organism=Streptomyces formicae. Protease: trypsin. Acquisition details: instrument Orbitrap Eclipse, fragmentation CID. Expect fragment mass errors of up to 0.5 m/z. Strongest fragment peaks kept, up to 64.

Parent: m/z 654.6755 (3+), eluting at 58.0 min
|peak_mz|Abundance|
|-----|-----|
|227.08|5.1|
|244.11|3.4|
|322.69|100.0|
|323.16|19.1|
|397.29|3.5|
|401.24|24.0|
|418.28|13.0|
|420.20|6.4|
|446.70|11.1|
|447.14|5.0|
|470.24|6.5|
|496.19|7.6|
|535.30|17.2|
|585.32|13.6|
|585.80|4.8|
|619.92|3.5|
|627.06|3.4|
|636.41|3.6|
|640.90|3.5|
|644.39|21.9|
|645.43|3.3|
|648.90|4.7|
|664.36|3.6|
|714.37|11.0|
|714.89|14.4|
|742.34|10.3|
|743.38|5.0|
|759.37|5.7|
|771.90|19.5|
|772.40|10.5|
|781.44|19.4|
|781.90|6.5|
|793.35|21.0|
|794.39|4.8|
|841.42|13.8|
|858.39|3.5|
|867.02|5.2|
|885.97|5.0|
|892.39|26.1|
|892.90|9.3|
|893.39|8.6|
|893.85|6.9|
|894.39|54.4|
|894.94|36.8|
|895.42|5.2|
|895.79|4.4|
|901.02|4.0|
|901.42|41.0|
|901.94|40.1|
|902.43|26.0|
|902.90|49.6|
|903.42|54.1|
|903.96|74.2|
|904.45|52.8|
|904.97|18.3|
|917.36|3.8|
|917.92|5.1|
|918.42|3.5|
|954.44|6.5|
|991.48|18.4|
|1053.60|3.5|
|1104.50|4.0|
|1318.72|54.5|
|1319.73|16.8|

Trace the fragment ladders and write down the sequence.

Given a precursor m/z of 654.6755 and a charge of 3+, the neutral mass equals 1961.005 Da.

From a start of water plus a proton (19.018), the y ions read from the C-terminal end:
y? 401.24: +382.22 = an open gap
y? 644.39: +243.15 = a gap (could be D + Q, or E + N, or G + W, or R + S, in either order)
y? 759.37: +114.98 = D
y? 858.39: +99.02 = V
Interval from the last y ion to the full peptide (MH+): 1103.62 = an open gap

b series read N-terminus first; origin at a proton (1.007):
b1 420.20: +419.19 = D with the terminal +304.21
b2 535.30: +115.10 = D
b3 664.36: +129.06 = E
b4 793.35: +128.99 = E
b5 892.39: +99.04 = V
b6 991.48: +99.09 = V
b7 1104.50: +113.02 = L/I
b9 1318.72: +214.22 = a gap (could be D + V, or L/I + T, in either order)

Reading, N- to C-terminus: (tmtpro)-DDEEVVLVD[243.15][382.22] (unresolved stretches are given as masses). L is written for L/I.

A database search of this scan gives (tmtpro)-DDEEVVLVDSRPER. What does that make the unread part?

Gap 243.15 -> SR (243.133)
Gap 382.22 -> PER (382.196)
Whole peptide: calculated 1961.003 Da, measured 1961.005.

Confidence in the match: almost certain
Peak annotations: 401.24 = y3 +PER | 644.39 = y5 +SR | 322.69 = y5^2 | 759.37 = y6 +D | 858.39 = y7 +V | 585.32 = y10^2 +VVL | 714.37 = y12^2 +EE | 771.90 = y13^2 +D | 420.20 = b1 +(tmtpro)-D | 535.30 = b2 +D | 664.36 = b3 +E | 793.35 = b4 +E | 892.39 = b5 +V | 446.70 = b5^2 | 991.48 = b6 +V | 1104.50 = b7 +L | 1318.72 = b9 +VD | 781.44 = b11^2 +SR | 894.39 = b13^2 +PE | 742.34 = y6-NH3 | 841.42 = y7-NH3 | 1053.60 = y9-NH3 | 640.90 = y11-H2O^2 | 636.41 = a3 | 645.43 = y5 13C | 743.38 = y6-NH3 13C | 794.39 = b4 13C | 1319.73 = b9 13C